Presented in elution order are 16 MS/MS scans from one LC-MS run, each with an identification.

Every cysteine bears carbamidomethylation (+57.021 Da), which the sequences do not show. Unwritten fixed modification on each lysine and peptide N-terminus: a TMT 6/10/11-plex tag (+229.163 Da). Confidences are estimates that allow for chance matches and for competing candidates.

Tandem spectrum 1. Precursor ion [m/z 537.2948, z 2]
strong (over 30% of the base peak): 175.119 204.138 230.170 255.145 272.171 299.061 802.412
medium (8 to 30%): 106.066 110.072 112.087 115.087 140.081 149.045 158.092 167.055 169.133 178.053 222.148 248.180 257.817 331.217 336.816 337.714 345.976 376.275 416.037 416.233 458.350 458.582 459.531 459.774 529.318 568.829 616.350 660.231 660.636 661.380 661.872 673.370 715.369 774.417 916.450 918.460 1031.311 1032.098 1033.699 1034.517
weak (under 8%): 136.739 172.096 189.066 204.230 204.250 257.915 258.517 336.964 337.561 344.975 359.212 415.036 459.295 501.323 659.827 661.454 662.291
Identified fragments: 175.12 = y1, 272.17 = y2, 715.37 = y7, 359.21 = b1, 416.23 = b2, 529.32 = b3, 616.35 = b4, 673.37 = b5, 802.41 = b6, 158.09 = y1-NH3, 255.15 = y2-NH3, 331.22 = a1, 501.32 = a3, 774.42 = a6, 112.09 = immonium R-NH3, 230.17 = tag ion
Candidate sequences: {"EGLSGEPR": "probable, 90%"}
Intensity explained: 40%; From protein: MKI67 FHA domain-interacting nucleolar phosphoprotein (Nifk, Q91VE6); Taxon: Mus musculus

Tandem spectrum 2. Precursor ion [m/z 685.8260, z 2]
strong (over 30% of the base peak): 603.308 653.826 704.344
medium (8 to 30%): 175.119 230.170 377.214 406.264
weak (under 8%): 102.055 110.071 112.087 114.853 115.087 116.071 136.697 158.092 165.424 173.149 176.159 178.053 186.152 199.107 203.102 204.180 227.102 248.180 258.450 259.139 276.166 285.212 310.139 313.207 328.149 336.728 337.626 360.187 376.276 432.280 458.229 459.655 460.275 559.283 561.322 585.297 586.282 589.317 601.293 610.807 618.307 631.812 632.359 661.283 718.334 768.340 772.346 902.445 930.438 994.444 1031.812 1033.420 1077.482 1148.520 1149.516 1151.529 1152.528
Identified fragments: 175.12 = y1, 276.17 = y2, 377.21 = y3, 603.31 = y5, 718.33 = y6, 768.34 = b4, 994.44 = b6, 158.09 = y1-NH3, 259.14 = y2-NH3, 360.19 = y3-NH3, 585.30 = y5-H2O, 586.28 = y5-NH3, 460.28 = b2-CH4SO, 589.32 = b3-CH4SO, 704.34 = b4-CH4SO, 930.44 = b6-CH4SO, 1077.48 = b7-H2O, 653.83 = p-CH4SO^2+, 310.14 = int PET-H2O, 328.15 = int PET, 102.06 = immonium E, 112.09 = immonium R-NH3, 230.17 = tag ion
Candidate sequences: {"M(ox)FEDPETTR": "secure, 99%"}
Intensity explained: 70%; From protein: Eukaryotic translation initiation factor 3 subunit E (Eif3e, P60229); Taxon: Mus musculus

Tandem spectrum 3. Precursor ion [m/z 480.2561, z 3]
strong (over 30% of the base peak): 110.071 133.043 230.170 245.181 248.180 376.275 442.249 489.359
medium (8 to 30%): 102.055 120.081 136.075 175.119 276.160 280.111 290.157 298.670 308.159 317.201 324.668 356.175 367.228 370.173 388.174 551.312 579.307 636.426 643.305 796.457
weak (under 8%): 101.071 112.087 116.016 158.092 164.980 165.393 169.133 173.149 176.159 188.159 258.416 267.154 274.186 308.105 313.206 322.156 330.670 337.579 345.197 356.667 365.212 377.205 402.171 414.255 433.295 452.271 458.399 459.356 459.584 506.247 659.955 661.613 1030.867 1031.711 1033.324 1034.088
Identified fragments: 376.28 = y1, 489.36 = y2, 245.18 = y2^2+, 636.43 = y3, 796.46 = y4, 377.21 = b1, 506.25 = b2, 643.31 = b3, 322.16 = b3^2+, 402.17 = b4^2+, 442.25 = b2-CH4SO, 579.31 = b3-CH4SO, 102.06 = immonium E, 110.07 = immonium H, 120.08 = immonium F, 133.04 = immonium C(cam), 230.17 = tag ion
Candidate sequences: {"M(ox)EHCFLK": "secure, 99%"}
Intensity explained: 56%; From protein: Fibrillin-2 (Fbn2, Q61555); Taxon: Mus musculus

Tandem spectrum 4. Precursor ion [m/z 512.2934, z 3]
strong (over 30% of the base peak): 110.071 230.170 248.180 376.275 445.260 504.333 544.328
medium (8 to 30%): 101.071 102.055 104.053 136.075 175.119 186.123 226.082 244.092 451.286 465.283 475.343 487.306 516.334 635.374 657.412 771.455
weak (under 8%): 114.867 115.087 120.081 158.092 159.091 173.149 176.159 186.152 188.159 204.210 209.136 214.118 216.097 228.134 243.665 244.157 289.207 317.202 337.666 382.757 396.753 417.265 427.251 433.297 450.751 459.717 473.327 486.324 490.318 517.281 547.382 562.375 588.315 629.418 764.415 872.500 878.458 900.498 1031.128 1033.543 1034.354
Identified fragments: 376.28 = y1, 504.33 = y2, 635.37 = y3, 764.42 = y4, 878.46 = y5, 317.20 = b1, 445.26 = b2, 544.33 = b3, 657.41 = b4, 771.46 = b5, 900.50 = b6, 486.32 = y2-H2O, 487.31 = y2-NH3, 244.16 = y2-NH3^2+, 427.25 = b2-H2O, 289.21 = a1, 417.27 = a2, 516.33 = a3, 629.42 = a4, 872.50 = a6, 216.10 = int NE-CO, 226.08 = int NE-H2O, 228.13 = int QV, 244.09 = int NE, 101.07 = immonium Q, 102.06 = immonium E, 104.05 = immonium M, 230.17 = tag ion
Candidate sequences: {"SQVINEMQK": "secure, 99%"}
Intensity explained: 65%; From protein: Autophagy protein 5 (Atg5, Q99J83); Taxon: Mus musculus

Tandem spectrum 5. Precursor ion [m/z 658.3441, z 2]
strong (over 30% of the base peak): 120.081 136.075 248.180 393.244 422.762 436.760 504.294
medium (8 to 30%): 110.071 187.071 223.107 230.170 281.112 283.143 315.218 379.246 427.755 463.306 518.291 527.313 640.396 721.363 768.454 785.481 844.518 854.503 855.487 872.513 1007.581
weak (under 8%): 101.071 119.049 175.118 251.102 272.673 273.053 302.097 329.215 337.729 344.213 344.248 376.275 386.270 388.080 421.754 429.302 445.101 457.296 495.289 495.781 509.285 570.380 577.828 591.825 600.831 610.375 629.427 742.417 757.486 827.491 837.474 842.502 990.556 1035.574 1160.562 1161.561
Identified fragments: 281.11 = y2, 386.27 = b1, 329.22 = b4^2+, 785.48 = b5, 393.24 = b5^2+, 872.51 = b6, 436.76 = b6^2+, 1035.57 = b7, 518.29 = b7^2+, 591.83 = b8^2+, 527.31 = b3-NH3, 640.40 = b4-NH3, 768.45 = b5-NH3, 854.50 = b6-H2O, 855.49 = b6-NH3, 427.76 = b6-H2O^2+, 509.29 = b7-H2O^2+, 757.49 = a5, 844.52 = a6, 1007.58 = a7, 223.11 = int SY-CO, 251.10 = int SY, 101.07 = immonium Q, 120.08 = immonium F, 136.08 = immonium Y, 230.17 = tag ion
Candidate sequences: {"RGTLQSYFD": "secure, 98%"}
Intensity explained: 61%; From protein: Glycine amidinotransferase, mitochondrial (Gatm, Q9D964); Taxon: Mus musculus

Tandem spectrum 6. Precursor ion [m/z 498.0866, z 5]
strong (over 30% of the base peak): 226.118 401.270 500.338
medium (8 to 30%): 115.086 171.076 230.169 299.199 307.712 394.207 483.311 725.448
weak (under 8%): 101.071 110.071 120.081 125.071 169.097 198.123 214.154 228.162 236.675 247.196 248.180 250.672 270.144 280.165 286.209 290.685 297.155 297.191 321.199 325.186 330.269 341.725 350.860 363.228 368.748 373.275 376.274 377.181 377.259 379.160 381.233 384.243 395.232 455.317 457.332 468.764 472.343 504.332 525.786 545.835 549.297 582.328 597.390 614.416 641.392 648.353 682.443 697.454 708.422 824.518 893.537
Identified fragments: 376.27 = y1, 504.33 = y2, 641.39 = y3, 321.20 = y3^2+, 549.30 = y8^2+, 395.23 = b5^2+, 468.76 = b6^2+, 525.79 = b7^2+, 350.86 = b7^3+, 582.33 = b8^2+, 101.07 = immonium Q, 110.07 = immonium H, 120.08 = immonium F, 230.17 = tag ion
Candidate sequences: {"HLATHFNLLIGAEAQHQK": "probable, 90%"}
Intensity explained: 8%; From protein: Liprin-beta-1 (Ppfibp1, Q8C8U0); Taxon: Mus musculus

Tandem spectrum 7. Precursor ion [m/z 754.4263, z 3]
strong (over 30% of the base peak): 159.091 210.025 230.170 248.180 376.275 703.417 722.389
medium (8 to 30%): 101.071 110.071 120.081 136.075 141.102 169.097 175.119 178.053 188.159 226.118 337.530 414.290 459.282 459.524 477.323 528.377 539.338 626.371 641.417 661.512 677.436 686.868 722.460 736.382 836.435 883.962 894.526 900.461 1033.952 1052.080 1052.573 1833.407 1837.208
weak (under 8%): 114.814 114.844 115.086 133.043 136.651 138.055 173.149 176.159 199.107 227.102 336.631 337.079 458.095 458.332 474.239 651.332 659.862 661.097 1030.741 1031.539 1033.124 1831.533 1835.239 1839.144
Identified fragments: 376.28 = y1, 477.32 = y2, 677.44 = y4, 894.53 = y14^2+, 474.24 = b2, 736.38 = b11^2+, 836.44 = b13^2+, 900.46 = b6-NH3, 101.07 = immonium Q, 230.17 = tag ion
Candidate sequences: {"EDSLSRPQLESLSITK": "probable, 90%"}
Intensity explained: 28%; From protein: Probable helicase senataxin (Setx, A2AKX3); Taxon: Mus musculus

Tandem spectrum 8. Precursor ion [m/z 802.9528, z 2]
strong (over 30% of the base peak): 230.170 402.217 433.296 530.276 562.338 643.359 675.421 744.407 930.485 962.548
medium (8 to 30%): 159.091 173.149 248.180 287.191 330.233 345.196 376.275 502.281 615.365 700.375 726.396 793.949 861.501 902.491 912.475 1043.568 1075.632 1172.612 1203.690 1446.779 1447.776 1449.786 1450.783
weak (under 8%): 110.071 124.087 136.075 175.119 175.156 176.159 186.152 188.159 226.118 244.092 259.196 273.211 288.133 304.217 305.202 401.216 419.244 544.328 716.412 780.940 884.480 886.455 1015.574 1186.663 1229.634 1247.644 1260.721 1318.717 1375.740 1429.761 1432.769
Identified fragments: 376.28 = y1, 433.30 = y2, 562.34 = y3, 675.42 = y4, 861.50 = y5, 962.55 = y6, 1075.63 = y7, 1203.69 = y8, 1318.72 = y9, 287.19 = b1, 402.22 = b2, 530.28 = b3, 643.36 = b4, 744.41 = b5, 930.49 = b6, 1043.57 = b7, 1172.61 = b8, 1229.63 = b9, 544.33 = y3-H2O, 1186.66 = y8-NH3, 726.40 = b5-H2O, 912.48 = b6-H2O, 259.20 = a1, 502.28 = a3, 615.37 = a4, 716.41 = a5, 902.49 = a6, 1015.57 = a7, 793.95 = p-H2O^2+, 244.09 = int DQ, 288.13 = int TW, 401.22 = int ITW, 159.09 = immonium W, 230.17 = tag ion
Candidate sequences: {"GDQITWIEGK": "secure, 99%"}
Intensity explained: 80%; From protein: Egl nine homolog 1 (Egln1, Q91YE3); Taxon: Mus musculus

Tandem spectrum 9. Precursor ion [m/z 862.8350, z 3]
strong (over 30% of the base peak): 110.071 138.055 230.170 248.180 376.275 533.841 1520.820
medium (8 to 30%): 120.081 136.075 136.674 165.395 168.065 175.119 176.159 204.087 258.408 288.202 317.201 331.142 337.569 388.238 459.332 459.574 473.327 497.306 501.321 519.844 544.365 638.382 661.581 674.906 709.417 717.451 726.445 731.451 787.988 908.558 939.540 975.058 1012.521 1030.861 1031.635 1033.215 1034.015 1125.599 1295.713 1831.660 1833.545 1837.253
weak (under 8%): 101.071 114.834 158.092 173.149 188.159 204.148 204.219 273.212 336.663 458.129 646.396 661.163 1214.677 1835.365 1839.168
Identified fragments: 175.12 = y1, 1012.52 = y9, 1125.60 = y10, 1295.71 = y12, 1520.82 = y14, 939.54 = y15^2+, 975.06 = y16^2+, 317.20 = b1, 388.24 = b2, 501.32 = b3, 638.38 = b4, 709.42 = b5, 533.84 = b6^2+, 646.40 = b8^2+, 674.91 = b9^2+, 731.45 = b10^2+, 787.99 = b11^2+, 908.56 = b13^2+, 158.09 = y1-NH3, 473.33 = a3, 101.07 = immonium Q, 110.07 = immonium H, 120.08 = immonium F, 136.08 = immonium Y, 230.17 = tag ion
Candidate sequences: {"SALHAKPQGLILQYGTAGFR": "secure, 99%"}
Intensity explained: 51%; From protein: Phosphoacetylglucosamine mutase (Pgm3, Q9CYR6); Taxon: Mus musculus

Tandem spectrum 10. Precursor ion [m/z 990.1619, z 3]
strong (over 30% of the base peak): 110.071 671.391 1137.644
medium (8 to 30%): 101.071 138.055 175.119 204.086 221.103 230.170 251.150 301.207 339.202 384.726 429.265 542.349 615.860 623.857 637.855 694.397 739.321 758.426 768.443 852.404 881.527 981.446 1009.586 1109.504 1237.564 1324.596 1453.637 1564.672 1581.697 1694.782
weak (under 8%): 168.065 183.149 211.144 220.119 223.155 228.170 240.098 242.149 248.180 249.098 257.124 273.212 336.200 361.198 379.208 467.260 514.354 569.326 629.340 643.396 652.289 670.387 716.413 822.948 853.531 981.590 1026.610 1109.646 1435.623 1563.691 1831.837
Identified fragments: 175.12 = y1, 652.29 = y5, 739.32 = y6, 852.40 = y7, 981.45 = y8, 1109.50 = y9, 1237.56 = y10, 1324.60 = y11, 1453.64 = y12, 1581.70 = y13, 1694.78 = y14, 1831.84 = y15, 301.21 = b1, 429.27 = b2, 542.35 = b3, 671.39 = b4, 768.44 = b5, 881.53 = b6, 1009.59 = b7, 1137.64 = b8, 637.86 = b9^2+, 694.40 = b10^2+, 758.43 = b11^2+, 822.95 = b12^2+, 1435.62 = y12-H2O, 1563.69 = y13-H2O, 1564.67 = y13-NH3, 629.34 = b9-NH3^2+, 273.21 = a1, 514.35 = a3, 643.40 = a4, 853.53 = a6, 981.59 = a7, 1109.65 = a8, 183.15 = int PL-CO, 211.14 = int PL, 223.16 = int HL-CO, 242.15 = int QL, 251.15 = int HL, 257.12 = int QQ, 339.20 = int PLQ, 379.21 = int QHL, 467.26 = int PLQQ, 101.07 = immonium Q, 110.07 = immonium H, 230.17 = tag ion
Candidate sequences: {"AQLEPLQQHLQESQQEISSMQMR": "secure, 99%"}
Intensity explained: 85%; From protein: Epidermal growth factor receptor substrate 15 (Eps15, P42567); Taxon: Mus musculus

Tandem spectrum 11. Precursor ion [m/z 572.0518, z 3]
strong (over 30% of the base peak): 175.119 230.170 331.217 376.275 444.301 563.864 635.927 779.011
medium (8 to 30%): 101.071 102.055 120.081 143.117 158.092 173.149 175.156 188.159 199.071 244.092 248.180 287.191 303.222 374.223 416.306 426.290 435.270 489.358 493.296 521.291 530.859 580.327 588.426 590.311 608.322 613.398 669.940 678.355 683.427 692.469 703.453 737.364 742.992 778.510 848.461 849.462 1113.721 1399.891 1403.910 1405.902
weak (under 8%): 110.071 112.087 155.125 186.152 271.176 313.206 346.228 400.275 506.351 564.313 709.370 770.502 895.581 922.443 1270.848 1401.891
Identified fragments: 376.28 = y1, 489.36 = y2, 588.43 = y3, 703.45 = y4, 530.86 = y5^2+, 1270.85 = y7, 635.93 = y7^2+, 692.47 = y8^2+, 331.22 = b1, 444.30 = b2, 506.35 = b5^2+, 563.86 = b6^2+, 613.40 = b7^2+, 669.94 = b8^2+, 426.29 = b2-H2O, 303.22 = a1, 416.31 = a2, 683.43 = int PLKD, 895.58 = int PLKDVL, 230.17 = tag ion
Candidate sequences: {"TIPLKDVLK": "secure, 99%"}
Intensity explained: 52%; From protein: Pleckstrin homology domain-containing family A member 2 (Plekha2, Q9ERS5); Taxon: Mus musculus
Probable second peptide in the scan: GSFSEQGINEFLR/3 at m/z 571.63, with 175.12 = y1, 374.22 = b2, 435.27 = y3, 521.29 = b3, 564.31 = y4, 608.32 = b4, 678.36 = y5, 737.36 = b5, 848.46 = y7, 922.44 = b7

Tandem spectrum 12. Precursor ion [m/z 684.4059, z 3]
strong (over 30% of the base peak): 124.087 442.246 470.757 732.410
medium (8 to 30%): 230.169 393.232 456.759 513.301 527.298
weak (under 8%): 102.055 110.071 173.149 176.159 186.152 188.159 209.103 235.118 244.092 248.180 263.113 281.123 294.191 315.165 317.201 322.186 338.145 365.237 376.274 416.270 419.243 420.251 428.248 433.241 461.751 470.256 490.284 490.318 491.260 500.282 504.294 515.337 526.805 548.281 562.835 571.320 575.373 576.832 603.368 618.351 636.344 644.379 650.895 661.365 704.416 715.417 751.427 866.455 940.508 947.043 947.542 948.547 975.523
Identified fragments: 376.27 = y1, 490.32 = y2, 751.43 = y4, 866.46 = y5, 704.42 = y8^2+, 317.20 = b1, 416.27 = b2, 515.34 = b3, 644.38 = b4, 715.42 = b5, 650.90 = b8^2+, 102.06 = immonium E, 230.17 = tag ion
Candidate sequences: {"SVVEALKDNFNK": "probable, 90%"}
Intensity explained: 10%; From protein: Ribosome-recycling factor, mitochondrial (Mrrf, Q9D6S7); Taxon: Mus musculus

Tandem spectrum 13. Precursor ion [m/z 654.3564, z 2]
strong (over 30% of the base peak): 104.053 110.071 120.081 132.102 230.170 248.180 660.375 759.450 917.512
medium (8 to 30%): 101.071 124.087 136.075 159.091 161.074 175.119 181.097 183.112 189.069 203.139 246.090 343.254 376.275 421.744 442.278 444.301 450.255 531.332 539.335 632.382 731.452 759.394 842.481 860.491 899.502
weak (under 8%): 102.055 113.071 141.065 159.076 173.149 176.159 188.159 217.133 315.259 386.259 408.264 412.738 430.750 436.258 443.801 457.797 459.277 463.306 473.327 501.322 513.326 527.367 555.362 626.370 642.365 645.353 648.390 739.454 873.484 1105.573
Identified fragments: 132.10 = y1, 203.14 = y2, 343.25 = b1, 444.30 = b2, 531.33 = b3, 660.38 = b4, 759.45 = b5, 860.49 = b6, 917.51 = b7, 1105.57 = b9, 513.33 = b3-H2O, 642.37 = b4-H2O, 842.48 = b6-H2O, 899.50 = b7-H2O, 315.26 = a1, 632.38 = a4, 731.45 = a5, 645.35 = p-H2O^2+, 246.09 = int GMG, 102.06 = immonium E, 104.05 = immonium M, 230.17 = tag ion
Candidate sequences: {"LTSEVTGMGAL": "secure, 99%"}
Intensity explained: 51%; From protein: Poly(rC)-binding protein 3 (Pcbp3, P57722); Taxon: Mus musculus

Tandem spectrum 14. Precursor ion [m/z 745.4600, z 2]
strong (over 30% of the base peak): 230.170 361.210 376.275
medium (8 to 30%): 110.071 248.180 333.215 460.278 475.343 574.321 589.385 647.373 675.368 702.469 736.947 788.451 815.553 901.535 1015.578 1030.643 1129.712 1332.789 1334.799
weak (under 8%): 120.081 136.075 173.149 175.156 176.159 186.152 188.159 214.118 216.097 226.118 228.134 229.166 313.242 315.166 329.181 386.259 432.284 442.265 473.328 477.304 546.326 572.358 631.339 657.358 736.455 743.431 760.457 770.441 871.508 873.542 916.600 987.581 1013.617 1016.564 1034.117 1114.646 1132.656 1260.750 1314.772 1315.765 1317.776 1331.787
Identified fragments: 376.28 = y1, 475.34 = y2, 589.39 = y3, 702.47 = y4, 815.55 = y5, 916.60 = y6, 1030.64 = y7, 1129.71 = y8, 361.21 = b1, 460.28 = b2, 574.32 = b3, 675.37 = b4, 788.45 = b5, 901.54 = b6, 1015.58 = b7, 1114.65 = b8, 572.36 = y3-NH3, 1013.62 = y7-NH3, 442.27 = b2-H2O, 657.36 = b4-H2O, 770.44 = b5-H2O, 333.22 = a1, 432.28 = a2, 546.33 = a3, 647.37 = a4, 760.46 = a5, 873.54 = a6, 987.58 = a7, 736.46 = p-H2O^2+, 736.95 = p-NH3^2+, 214.12 = int VN, 216.10 = int NT, 228.13 = int LN, 315.17 = int VNT, 329.18 = int NTL, 230.17 = tag ion
Candidate sequences: {"MVNTLLNVK": "secure, 99%"}
Intensity explained: 81%; From protein: D-aminoacyl-tRNA deacylase 2 (Dtd2, Q8BHA3); Taxon: Mus musculus

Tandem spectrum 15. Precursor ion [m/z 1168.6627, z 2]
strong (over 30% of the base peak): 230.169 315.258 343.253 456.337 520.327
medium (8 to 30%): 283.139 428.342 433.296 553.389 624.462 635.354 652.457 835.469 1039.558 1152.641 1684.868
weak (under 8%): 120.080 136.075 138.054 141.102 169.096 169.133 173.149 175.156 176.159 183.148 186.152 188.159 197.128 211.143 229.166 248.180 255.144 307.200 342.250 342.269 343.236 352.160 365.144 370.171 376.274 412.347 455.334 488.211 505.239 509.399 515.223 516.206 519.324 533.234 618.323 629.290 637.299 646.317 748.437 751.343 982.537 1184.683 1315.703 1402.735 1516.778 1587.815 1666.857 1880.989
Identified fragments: 376.27 = y1, 433.30 = y2, 520.33 = y3, 635.35 = y4, 748.44 = y5, 835.47 = y6, 982.54 = y7, 1039.56 = y8, 1152.64 = y9, 1315.70 = y10, 1402.74 = y11, 1516.78 = y12, 1587.82 = y13, 1684.87 = y14, 1880.99 = y16, 343.25 = b1, 456.34 = b2, 553.39 = b3, 652.46 = b4, 1184.68 = b9, 618.32 = y4-NH3, 1666.86 = y14-H2O, 315.26 = a1, 428.34 = a2, 624.46 = a4, 141.10 = int PA-CO, 169.10 = int PA, 169.13 = int PV-CO, 183.15 = int IP-CO, 197.13 = int PV, 211.14 = int IP, 283.14 = int PAN, 365.14 = int NSY, 370.17 = int PANS, 533.23 = int PANSY, 646.32 = int PANSYL, 120.08 = immonium F, 136.08 = immonium Y, 230.17 = tag ion
Candidate sequences: {"LIPVPANSYLGFSIDSGK": "secure, 99%"}
Intensity explained: 90%; From protein: Isoform Alpha-7X1A of Integrin alpha-7 (Itga7, Q61738-2); Taxon: Mus musculus

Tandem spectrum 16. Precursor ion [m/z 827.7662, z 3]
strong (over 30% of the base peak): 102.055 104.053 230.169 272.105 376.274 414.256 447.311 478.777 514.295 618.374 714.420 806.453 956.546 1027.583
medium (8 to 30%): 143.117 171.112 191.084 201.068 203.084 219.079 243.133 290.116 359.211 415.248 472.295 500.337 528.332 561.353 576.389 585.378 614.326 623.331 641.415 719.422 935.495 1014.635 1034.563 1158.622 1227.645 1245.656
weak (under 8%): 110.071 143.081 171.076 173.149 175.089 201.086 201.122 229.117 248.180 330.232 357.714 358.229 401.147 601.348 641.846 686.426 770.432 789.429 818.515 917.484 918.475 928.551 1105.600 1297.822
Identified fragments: 376.27 = y1, 447.31 = y2, 561.35 = y3, 618.37 = y4, 719.42 = y5, 806.45 = y6, 935.50 = y7, 1034.56 = y8, 1105.60 = y9, 359.21 = b1, 472.30 = b2, 585.38 = b3, 714.42 = b4, 956.55 = b6, 1027.58 = b7, 1158.62 = b8, 1245.66 = b9, 601.35 = y4-NH3, 789.43 = y6-NH3, 917.48 = y7-H2O, 918.48 = y7-NH3, 1227.65 = b9-H2O, 686.43 = a4, 928.55 = a6, 143.12 = int AV-CO, 171.11 = int AV, 175.09 = int AM-CO, 191.08 = int MS-CO, 201.07 = int MS-H2O, 201.09 = int EA, 201.12 = int VE-CO, 203.08 = int AM, 219.08 = int MS, 229.12 = int VE, 243.13 = int LE, 272.11 = int AMS-H2O, 290.12 = int AMS, 102.06 = immonium E, 104.05 = immonium M, 230.17 = tag ion
Candidate sequences: {"ELLELEAMSMAVESTGNAK": "secure, 99%"}
Intensity explained: 76%; From protein: Major vault protein (Mvp, Q9EQK5); Taxon: Mus musculus
Probable second peptide in the scan: QGLLPVLESLK/2 at m/z 828.03, with 415.25 = b2, 528.33 = b3, 576.39 = y3, 641.42 = b4, 818.52 = y5, 1014.64 = y7, 1297.82 = y10

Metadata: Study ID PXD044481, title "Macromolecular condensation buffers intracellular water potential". Sample source (organism): Mus musculus. Enzyme used for proteolysis: trypsin. Fragment spectra were generated by HCD and measured on Q Exactive.